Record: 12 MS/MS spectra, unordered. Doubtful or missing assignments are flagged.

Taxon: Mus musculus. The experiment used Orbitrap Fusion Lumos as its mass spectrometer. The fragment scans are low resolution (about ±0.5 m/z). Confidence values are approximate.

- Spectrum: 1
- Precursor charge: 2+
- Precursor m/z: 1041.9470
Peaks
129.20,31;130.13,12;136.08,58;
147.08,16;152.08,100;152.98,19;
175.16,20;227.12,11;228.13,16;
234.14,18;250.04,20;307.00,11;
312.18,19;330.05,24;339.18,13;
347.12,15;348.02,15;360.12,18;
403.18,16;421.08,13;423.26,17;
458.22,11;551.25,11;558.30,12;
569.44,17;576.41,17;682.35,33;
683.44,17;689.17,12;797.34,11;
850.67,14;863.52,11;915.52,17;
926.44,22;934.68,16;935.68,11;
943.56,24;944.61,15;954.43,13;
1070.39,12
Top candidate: KVS[Phospho]SS[Phospho]SSESEPELTQLSK (long shot); else KVSS[Phospho]S[Phospho]SSESEPELTQLSK (long shot); else KVS[Phospho]S[Phospho]SSSESEPELTQLSK (long shot); else KVS[Phospho]SSSS[Phospho]ESEPELTQLSK (long shot)
These differ only in where the modification sits.
Labelled peaks (best match): 129.20 [y1-H2O+], 147.08 [y1+], 228.13 [b2+], 234.14 [y2+], 347.12 [y3+], 458.22 [y4-NH3+], 551.25 [b5-H3PO4+], 558.30 [y5-H2O+], 576.41 [y5+], 915.52 [y8+], 1070.39 [b10-H3PO4+]

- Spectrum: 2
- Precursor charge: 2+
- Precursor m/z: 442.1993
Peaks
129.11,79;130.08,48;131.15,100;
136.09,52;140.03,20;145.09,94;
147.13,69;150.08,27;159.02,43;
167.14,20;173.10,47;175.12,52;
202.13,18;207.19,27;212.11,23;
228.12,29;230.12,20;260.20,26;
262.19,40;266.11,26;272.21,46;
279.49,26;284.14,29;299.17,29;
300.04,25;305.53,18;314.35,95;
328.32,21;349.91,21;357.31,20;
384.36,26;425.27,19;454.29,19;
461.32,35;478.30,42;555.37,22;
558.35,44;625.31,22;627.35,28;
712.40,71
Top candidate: SAS[Phospho]PSNIK (near certain)
Labelled peaks: 129.11 [y1-H2O+], 131.15 [a2+], 147.13 [y1+], 159.02 [b2+], 228.12 [b3-H3PO4+], 260.20 [y2+], 314.35 [y6-H3PO4++], 349.91 [y7-H3PO4++], 357.31 [y3-NH3+], 461.32 [y4+], 558.35 [y5+], 627.35 [y6-H3PO4+]

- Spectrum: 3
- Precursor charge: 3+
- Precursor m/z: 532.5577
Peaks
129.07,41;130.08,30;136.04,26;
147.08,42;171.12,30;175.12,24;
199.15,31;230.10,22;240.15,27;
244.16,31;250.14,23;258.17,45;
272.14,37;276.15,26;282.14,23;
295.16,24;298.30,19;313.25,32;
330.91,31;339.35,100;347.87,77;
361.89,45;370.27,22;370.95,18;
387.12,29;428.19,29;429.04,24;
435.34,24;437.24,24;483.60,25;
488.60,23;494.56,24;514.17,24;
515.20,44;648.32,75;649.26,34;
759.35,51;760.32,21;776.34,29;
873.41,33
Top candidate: PTTQQS[Phospho]PQDEQEK (very likely)
Labelled peaks: 129.07 [y1-H2O+], 147.08 [y1+], 171.12 [a2+], 199.15 [b2+], 272.14 [a3+], 276.15 [y2+], 282.14 [b3-H2O+], 313.25 [b6-H3PO4++], 361.89 [b7-H3PO4++ or b6++], 387.12 [y3-NH3+], 428.19 [b4+], 437.24 [y7++], 648.32 [y5+], 649.26 [y5+ iso1], 776.34 [y6+], 873.41 [y7+]

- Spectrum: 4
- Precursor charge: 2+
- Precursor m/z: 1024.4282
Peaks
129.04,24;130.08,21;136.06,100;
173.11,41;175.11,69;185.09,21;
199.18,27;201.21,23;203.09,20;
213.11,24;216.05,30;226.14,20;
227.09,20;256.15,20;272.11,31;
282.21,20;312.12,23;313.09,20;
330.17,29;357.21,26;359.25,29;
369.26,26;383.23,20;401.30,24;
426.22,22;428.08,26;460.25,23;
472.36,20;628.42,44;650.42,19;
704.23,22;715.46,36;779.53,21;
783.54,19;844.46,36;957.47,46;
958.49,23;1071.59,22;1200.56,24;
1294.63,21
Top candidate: STET[Phospho]SDFENIESPLNER (long shot); else S[Phospho]TETSDFENIESPLNER (long shot); else STETS[Phospho]DFENIESPLNER (long shot); else ST[Phospho]ETSDFENIESPLNER (long shot)
These differ only in where the modification sits.
Labelled peaks (best match): 175.11 [y1+], 401.30 [b4-H3PO4+ or y3-NH3+], 628.42 [y5+], 715.46 [y6+], 844.46 [y7+], 957.47 [y8+], 958.49 [y8+ iso1], 1071.59 [y9+], 1200.56 [y10+]

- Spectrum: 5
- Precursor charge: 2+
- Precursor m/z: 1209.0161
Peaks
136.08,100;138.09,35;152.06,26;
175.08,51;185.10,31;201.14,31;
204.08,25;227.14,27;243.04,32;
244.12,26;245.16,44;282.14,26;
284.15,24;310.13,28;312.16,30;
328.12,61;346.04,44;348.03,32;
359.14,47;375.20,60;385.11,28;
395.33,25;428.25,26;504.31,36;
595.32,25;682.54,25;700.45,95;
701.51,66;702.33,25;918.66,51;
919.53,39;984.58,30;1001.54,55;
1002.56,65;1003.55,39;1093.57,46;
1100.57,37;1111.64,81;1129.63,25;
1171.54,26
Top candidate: unassigned

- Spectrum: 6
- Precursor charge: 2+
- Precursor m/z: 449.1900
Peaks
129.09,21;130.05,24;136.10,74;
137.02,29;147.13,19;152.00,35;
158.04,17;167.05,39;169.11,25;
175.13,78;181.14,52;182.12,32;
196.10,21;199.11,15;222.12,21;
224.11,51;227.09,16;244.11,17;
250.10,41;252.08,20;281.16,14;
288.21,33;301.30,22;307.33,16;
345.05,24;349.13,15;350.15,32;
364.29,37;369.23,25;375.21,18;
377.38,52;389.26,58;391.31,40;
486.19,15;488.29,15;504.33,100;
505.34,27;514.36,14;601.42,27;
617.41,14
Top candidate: no confident match

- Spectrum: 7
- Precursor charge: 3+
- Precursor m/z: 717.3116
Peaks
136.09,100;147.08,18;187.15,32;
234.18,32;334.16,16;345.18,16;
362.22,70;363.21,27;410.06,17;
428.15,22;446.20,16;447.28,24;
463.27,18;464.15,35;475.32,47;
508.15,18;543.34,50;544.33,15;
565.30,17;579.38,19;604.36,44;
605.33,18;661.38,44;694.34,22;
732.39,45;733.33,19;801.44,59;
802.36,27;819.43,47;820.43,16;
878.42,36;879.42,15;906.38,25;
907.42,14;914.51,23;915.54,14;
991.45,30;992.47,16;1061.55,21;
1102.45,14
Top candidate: [Gln->pyro-Glu]-QLHIEGASLELS[Phospho]DDDTESK (near certain)
Labelled peaks: 147.08 [y1+], 234.18 [y2+], 334.16 [a3+], 345.18 [b3-NH3+ or y3-H2O+], 362.22 [b3+], 363.21 [y3+], 446.20 [y4-H2O+], 447.28 [y4-NH3+ or a4+], 464.15 [y4+], 475.32 [b4+], 579.38 [y5+], 604.36 [b5+], 605.33 [b5+ iso1], 661.38 [b6+], 694.34 [y6+], 732.39 [b7+], 733.33 [b7+ iso1], 801.44 [b8-H2O+], 819.43 [b8+], 820.43 [b8+ iso1], 878.42 [y8-H3PO4+], 879.42 [y8-H3PO4+ iso1], 914.51 [b9-H2O+ or y17-H3PO4++], 991.45 [y9-H3PO4+], 992.47 [y9-H3PO4+ iso1], 1061.55 [b10+]

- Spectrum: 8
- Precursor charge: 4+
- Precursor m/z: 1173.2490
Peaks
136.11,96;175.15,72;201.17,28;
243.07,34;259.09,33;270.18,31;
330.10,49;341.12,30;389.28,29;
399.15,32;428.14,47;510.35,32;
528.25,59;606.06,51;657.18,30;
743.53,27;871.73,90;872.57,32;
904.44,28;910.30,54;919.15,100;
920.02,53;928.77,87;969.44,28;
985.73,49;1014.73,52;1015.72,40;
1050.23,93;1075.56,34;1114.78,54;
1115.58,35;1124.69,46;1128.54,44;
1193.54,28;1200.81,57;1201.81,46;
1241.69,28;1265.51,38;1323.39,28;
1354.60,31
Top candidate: no reliable match

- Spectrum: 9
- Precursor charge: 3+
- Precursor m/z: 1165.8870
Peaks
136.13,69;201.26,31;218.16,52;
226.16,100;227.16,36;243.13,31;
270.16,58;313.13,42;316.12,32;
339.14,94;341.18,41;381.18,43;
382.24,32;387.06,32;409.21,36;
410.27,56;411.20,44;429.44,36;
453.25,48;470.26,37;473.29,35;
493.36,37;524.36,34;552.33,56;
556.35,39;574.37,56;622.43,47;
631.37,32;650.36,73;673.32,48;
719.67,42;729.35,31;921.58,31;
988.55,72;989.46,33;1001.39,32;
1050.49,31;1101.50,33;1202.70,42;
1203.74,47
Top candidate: RLS[Phospho]NVS[Phospho]SSGS[Phospho]INLLESPQLATLAEDVTAALAK (long shot); else RLS[Phospho]NVS[Phospho]S[Phospho]SGSINLLESPQLATLAEDVTAALAK (long shot); else RLS[Phospho]NVS[Phospho]SS[Phospho]GSINLLESPQLATLAEDVTAALAK (long shot); else RLS[Phospho]NVSS[Phospho]SGS[Phospho]INLLESPQLATLAEDVTAALAK (long shot)
These differ only in where the modification sits.
Labelled peaks (best match): 218.16 [y2+], 270.16 [b2+], 409.21 [a3+], 453.25 [b4-H3PO4+], 473.29 [y5+], 552.33 [b5-H3PO4+], 574.37 [y6+], 650.36 [b5+], 729.35 [b13-H3PO4++], 988.55 [y10+], 989.46 [y10+ iso1], 1101.50 [y11+], 1202.70 [y12+]

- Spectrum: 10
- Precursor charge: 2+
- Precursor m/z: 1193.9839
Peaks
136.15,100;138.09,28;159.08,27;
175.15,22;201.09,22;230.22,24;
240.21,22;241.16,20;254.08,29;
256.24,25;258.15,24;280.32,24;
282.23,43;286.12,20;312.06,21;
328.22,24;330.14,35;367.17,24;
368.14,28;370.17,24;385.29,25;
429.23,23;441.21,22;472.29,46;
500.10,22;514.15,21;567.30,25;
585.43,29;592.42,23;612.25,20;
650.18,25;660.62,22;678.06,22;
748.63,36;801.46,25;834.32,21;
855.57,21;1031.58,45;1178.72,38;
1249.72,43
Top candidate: no confident match

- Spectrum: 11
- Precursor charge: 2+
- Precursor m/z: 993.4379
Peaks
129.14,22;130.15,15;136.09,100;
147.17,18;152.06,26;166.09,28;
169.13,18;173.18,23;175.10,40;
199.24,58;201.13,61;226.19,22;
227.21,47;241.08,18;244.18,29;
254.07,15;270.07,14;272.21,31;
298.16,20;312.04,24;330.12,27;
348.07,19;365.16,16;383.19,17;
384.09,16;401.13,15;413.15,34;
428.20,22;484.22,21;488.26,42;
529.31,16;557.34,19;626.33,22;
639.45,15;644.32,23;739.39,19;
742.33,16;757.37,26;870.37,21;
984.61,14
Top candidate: no confident match

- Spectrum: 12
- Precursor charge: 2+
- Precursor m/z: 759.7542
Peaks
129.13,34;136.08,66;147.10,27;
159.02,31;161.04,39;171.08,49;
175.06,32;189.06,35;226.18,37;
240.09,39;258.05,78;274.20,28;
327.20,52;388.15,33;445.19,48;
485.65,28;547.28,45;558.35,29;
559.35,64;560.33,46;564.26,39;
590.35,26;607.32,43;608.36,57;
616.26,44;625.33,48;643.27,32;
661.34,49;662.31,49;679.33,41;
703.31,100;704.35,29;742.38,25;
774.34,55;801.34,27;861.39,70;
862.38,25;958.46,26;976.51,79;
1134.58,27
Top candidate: no reliable match